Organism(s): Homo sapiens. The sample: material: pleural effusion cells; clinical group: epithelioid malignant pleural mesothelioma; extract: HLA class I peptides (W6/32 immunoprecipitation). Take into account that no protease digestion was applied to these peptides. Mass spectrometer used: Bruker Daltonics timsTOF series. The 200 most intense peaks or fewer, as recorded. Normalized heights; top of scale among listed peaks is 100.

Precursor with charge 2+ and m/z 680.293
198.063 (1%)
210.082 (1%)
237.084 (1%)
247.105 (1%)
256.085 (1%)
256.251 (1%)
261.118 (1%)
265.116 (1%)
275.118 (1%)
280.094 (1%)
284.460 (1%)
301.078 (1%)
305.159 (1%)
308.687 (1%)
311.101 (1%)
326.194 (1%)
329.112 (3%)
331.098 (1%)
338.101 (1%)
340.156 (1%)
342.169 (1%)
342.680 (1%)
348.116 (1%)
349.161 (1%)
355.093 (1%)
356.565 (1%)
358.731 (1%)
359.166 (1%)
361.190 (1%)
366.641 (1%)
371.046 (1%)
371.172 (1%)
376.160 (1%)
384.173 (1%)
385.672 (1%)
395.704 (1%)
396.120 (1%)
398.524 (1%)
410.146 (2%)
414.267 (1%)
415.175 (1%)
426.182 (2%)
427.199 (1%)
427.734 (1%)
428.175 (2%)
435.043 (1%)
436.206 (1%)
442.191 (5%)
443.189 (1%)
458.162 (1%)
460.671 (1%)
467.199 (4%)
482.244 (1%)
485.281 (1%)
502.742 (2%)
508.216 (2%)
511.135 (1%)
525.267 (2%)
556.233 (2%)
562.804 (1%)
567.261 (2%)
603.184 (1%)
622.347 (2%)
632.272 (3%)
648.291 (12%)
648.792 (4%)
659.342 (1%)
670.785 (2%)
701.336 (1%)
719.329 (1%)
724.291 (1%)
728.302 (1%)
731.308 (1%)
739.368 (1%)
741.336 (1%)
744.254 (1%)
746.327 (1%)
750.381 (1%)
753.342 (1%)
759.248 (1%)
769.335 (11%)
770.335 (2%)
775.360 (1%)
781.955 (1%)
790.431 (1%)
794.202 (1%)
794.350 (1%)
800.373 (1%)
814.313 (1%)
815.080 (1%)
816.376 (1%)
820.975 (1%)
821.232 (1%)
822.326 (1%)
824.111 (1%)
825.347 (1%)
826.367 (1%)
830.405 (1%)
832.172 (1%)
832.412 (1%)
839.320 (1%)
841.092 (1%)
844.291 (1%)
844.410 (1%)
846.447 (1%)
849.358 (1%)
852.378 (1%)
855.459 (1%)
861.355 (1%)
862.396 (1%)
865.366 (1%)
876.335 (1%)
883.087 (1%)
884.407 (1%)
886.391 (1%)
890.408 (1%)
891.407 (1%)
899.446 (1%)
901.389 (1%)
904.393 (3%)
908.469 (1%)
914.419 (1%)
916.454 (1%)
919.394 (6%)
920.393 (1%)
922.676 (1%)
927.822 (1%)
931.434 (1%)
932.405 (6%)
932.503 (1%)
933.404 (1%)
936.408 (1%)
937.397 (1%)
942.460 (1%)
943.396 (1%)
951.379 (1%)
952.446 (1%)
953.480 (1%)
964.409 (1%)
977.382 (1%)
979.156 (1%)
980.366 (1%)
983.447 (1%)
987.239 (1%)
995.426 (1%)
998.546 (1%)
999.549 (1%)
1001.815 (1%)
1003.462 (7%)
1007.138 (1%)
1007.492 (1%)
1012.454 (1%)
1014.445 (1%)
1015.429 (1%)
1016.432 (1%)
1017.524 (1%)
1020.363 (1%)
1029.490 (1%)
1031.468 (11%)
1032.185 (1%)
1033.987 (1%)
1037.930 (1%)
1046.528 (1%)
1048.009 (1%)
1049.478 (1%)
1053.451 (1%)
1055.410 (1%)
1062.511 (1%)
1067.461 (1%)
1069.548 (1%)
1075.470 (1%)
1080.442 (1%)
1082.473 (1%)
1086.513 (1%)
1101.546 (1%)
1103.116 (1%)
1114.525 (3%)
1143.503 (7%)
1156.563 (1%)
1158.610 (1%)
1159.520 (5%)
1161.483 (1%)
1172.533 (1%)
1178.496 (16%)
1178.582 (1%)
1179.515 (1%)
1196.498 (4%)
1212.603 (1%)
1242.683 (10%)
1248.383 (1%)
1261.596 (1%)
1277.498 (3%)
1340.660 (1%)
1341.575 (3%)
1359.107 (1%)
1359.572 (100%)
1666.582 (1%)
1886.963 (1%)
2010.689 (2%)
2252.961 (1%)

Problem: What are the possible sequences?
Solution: SEMQRHYVM(ox)Y (secure, 99%)

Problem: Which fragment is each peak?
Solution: y2-CH4SO 265.12 | y2-H2O 311.10 | y2 329.11 | b3 348.12 | b6-H2O^2 376.16 | y3 428.18 | b4-H2O 458.16 | b5 632.27 | p-CH4SO^2 648.29 | p-CH4SO^2 iso1 648.79 | y5 728.30 | a6 741.34 | b6 769.34 | b6 iso1 770.34 | y6 884.41 | a7 904.39 | b7 932.41 | b7 iso1 933.40 | y7-NH3 995.43 | a8 1003.46 | y7 1012.45 | b8-NH3 1014.45 | b8 1031.47 | y8 1143.50 | b9-NH3 1161.48 | b9 1178.50 | b9 iso1 1179.52 | p 1359.57

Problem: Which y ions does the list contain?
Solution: y2, y3, y5, y6, y7 and y8.